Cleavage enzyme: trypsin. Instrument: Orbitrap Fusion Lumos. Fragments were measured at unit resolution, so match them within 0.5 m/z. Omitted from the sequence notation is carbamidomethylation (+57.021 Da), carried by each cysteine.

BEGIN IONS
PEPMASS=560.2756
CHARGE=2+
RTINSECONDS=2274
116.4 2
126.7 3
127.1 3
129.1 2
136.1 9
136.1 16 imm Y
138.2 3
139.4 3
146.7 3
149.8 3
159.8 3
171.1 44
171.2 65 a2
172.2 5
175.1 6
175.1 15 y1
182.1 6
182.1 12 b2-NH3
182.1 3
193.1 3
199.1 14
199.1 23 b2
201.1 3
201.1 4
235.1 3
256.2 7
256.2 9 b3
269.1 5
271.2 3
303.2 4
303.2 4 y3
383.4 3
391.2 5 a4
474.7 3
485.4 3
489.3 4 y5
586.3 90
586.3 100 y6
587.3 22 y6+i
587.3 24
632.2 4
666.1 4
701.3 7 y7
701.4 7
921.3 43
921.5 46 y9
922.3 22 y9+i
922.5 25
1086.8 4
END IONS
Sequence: VVGYDPGEGAR (confidence 0.99)
Molecular formula: C48H74N14O17
Calculated mass: 1118.5356 Da
Intensity explained: 50%
Residues whose order the peaks leave open: G7-E8, G9-A10